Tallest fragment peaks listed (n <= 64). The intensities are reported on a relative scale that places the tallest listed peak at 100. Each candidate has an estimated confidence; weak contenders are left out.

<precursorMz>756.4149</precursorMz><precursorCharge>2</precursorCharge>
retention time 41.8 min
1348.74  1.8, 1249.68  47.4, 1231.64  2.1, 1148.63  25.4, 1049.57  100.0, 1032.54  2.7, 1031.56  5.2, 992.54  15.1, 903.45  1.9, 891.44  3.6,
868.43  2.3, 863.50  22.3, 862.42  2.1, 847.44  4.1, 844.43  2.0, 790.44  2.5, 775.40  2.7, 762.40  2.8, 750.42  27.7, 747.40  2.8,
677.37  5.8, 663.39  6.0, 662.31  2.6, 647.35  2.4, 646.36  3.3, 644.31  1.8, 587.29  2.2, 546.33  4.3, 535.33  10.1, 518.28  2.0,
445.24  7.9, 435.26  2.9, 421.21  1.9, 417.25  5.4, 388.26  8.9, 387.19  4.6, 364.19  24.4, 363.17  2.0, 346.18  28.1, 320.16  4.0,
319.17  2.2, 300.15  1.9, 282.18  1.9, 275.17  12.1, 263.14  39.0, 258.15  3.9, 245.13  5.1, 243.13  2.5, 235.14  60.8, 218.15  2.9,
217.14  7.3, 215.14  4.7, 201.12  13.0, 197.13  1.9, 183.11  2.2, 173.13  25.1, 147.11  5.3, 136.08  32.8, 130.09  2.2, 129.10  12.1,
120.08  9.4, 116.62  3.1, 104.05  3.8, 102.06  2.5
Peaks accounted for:
imm E	102.06
imm F	120.08
y1-H2O	129.10
y1-NH3	130.09
imm Y	136.08
y1	147.11
y2-NH3	201.12
internal EL-CO	215.14
y2	218.15
a2	235.14
internal EL	243.13
y3-NH3	258.15
b2	263.14
y3	275.17
internal GEL	300.15
b3-H2O	346.18
internal SQF	363.17
b3	364.19
internal TVGE	387.19
y4	388.26
b4-H2O	445.24
y5	535.33
y6-NH3	646.36
y6	663.39
prec-H2O 2+	747.40
y7	750.42
b7	762.40
y8	863.50
y9	992.54
y10-H2O	1031.56
y10-NH3	1032.54
y10	1049.57
y11	1148.63
y12	1249.68
y13	1348.74
Call: YVTVGELSQFLGAK, 99%
Modified residues: none
Matched intensity: 83%
Bonds covered: 13 of 13
Protein: Large ribosomal subunit protein uL13 (rpl13, Q6LXM6)
Residues: 123-136
Order taken from the database: none

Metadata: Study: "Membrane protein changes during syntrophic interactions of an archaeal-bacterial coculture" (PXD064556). Species in the dataset: Nitratidesulfovibrio vulgaris str. Hildenborough and Methanococcus maripaludis S2. Experimental condition: treatment: monoculture; material: whole cells; medium: CCMA medium, anaerobic, 37 °C; time: stationary phase. Digest: trypsin. Peptides were fragmented with HCD and the spectra were recorded on Orbitrap Exploris 480.